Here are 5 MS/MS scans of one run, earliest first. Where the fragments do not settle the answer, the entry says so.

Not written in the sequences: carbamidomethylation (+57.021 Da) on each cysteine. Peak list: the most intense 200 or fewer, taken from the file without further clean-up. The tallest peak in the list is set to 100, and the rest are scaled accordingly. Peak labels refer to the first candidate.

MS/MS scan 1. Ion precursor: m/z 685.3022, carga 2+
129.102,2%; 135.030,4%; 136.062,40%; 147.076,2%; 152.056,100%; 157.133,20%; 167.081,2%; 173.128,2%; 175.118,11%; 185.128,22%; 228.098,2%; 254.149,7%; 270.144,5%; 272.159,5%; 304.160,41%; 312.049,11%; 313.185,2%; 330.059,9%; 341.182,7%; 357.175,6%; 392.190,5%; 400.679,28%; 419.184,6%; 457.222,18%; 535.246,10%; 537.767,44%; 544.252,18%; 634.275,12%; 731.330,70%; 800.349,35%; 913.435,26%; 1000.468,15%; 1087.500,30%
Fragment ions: 157.133: a2, 175.118: y1, 185.128: b2, 254.149: b3-18, 272.159: b3, 304.160: y2, 341.182: b4-18, 400.679: y7-98^2, 419.184: y3, 457.222: y8-98^2, 544.252: y10-98^2, 634.275: y5, 731.330: y6, 800.349: y7-98, 913.435: y8-98, 1000.468: y9-98, 1087.500: y10-98
Sequence: LASSLS[Phospho]PSQDER
How sure: very strong, 99%
Formula: C52H89N16O25P | Calculated mass: 1368.5922 Da | Mass error: -1.7 ppm | Share of listed intensity explained: 60% | Measured neutral mass: 1368.590 Da | Stretches of unproven order: L1-A2, S4-S6, S8-Q9

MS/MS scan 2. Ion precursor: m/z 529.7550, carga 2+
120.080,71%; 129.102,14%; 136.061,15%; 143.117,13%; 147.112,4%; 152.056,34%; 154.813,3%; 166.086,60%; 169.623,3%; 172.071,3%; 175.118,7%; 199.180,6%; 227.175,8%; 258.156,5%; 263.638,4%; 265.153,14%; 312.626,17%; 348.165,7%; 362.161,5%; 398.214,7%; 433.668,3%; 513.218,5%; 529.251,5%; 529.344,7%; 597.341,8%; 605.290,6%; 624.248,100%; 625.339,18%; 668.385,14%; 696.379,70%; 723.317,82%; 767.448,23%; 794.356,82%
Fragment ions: 120.080: Imm-F, 166.086: y1, 258.156: b2, 263.638: b5-98^2, 265.153: y2, 312.626: b5^2, 362.161: b6^2, 398.214: b4-98, 624.248: b5, 625.339: b6-98, 696.379: b7-98, 723.317: b6, 794.356: b7
Sequence: RTS[Phospho]AQVAVF
How sure: strong, 95%
Formula: C43H72N13O16P | Calculated mass: 1057.4958 Da | Mass error: -0.3 ppm | Share of listed intensity explained: 74% | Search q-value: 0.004 | Measured neutral mass: 1057.495 Da | Stretches of unproven order: R1-T2, S3-Q5

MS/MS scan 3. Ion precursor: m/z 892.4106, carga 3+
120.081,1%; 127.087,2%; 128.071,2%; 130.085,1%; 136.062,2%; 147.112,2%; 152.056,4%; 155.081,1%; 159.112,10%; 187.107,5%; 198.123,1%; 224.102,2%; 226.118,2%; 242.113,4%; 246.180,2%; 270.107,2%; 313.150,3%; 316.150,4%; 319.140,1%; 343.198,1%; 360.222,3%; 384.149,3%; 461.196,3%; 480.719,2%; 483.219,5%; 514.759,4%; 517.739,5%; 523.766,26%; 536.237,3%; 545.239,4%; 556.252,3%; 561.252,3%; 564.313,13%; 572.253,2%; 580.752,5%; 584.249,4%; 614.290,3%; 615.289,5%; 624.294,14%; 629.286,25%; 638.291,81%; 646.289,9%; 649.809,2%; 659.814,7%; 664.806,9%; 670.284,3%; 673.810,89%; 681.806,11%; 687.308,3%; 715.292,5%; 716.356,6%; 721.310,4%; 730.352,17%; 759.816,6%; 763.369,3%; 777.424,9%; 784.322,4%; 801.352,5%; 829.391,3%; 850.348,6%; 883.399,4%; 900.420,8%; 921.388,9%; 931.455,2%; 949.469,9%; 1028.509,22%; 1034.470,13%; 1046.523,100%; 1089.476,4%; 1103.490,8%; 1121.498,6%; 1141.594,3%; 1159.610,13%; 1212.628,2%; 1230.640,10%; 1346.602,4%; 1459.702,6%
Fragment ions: none
Sequence: unknown
Measured neutral mass: 2674.210 Da

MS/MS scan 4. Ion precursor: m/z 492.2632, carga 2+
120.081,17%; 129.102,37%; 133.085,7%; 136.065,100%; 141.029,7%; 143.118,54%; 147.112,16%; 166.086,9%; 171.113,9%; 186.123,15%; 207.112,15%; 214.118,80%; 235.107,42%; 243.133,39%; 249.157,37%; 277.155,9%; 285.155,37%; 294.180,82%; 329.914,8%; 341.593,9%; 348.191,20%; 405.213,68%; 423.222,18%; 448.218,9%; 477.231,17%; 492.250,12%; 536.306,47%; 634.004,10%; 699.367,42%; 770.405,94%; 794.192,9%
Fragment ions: 120.081: Imm-F, 129.102: y1-18, 147.112: y1, 186.123: a2, 207.112: int. AY-28, 214.118: b2, 235.107: int. AY, 243.133: int. IE, 277.155: y2-17, 285.155: b3, 294.180: y2, 348.191: int. IAY, 405.213: y3-18, 423.222: y3, 448.218: b4, 477.231: int. AYIE, 536.306: y4, 699.367: y5, 770.405: y6
Sequence: [Carbamyl]-GIAYIEFK
How sure: strong, 85%
Formula: C47H70N10O13 | Calculated mass: 982.5124 Da | Mass error: -0.5 ppm | Share of listed intensity explained: 72% | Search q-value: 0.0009 | Measured neutral mass: 982.512 Da | Stretches of unproven order: G1-I2

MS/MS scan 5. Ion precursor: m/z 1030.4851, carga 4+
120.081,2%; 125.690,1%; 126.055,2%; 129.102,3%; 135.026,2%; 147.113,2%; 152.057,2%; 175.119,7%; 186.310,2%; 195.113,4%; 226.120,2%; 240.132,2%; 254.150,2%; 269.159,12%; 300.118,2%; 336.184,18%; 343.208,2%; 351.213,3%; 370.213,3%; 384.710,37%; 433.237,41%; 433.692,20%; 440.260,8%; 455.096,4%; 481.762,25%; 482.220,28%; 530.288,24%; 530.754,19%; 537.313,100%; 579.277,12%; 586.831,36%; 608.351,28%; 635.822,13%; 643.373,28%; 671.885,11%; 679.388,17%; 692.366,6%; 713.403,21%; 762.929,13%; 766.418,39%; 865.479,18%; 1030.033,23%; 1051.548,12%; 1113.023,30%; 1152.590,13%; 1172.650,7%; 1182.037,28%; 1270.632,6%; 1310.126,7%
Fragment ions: 175.119: y1, 195.113: int. PP, 240.132: int. AAP, 269.159: y5^2, 336.184: b7-98^2, 343.208: y3, 351.213: int. PPR, 384.710: b8-98^2, 433.237: b9-98^2, 433.692: b8^2, 440.260: y4, 481.762: b10-98^2, 482.220: b9^2, 530.288: b11-98^2, 530.754: b10^2, 537.313: y5, 579.277: b11^2, 586.831: b12-98^2, 608.351: y6, 635.822: b12^2, 643.373: b13-98^2, 671.885: b14-98^2, 679.388: y7, 692.366: b13^2, 766.418: y8, 865.479: y9, 1051.548: y11, 1113.023: y21^2, 1152.590: y12, 1172.650: b12-98, 1270.632: b12
Sequence: GS[Phospho]PPRPPPPPPLLGTVSS[Phospho]PSSS[Phospho]PTHLWTGEVSAAPPPAR
How sure: weak, 40%
Also possible: GS[Phospho]PPRPPPPPPLLGTVSS[Phospho]PSS[Phospho]SPTHLWTGEVSAAPPPAR [very weak, 10%]; GS[Phospho]PPRPPPPPPLLGTVS[Phospho]SPSSS[Phospho]PTHLWTGEVSAAPPPAR [very weak, 10%]; GS[Phospho]PPRPPPPPPLLGTVSS[Phospho]PS[Phospho]SSPTHLWTGEVSAAPPPAR [very weak, 5%]
Measured neutral mass: 4117.911 Da

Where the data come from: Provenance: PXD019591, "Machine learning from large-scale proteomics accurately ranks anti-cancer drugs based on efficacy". Taxon: Homo sapiens. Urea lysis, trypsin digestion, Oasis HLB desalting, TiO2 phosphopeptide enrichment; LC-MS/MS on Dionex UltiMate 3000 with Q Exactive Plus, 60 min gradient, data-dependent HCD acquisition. Sample details: material: cancer cell line. Protease for the digest: trypsin. Instrument | Q Exactive Plus.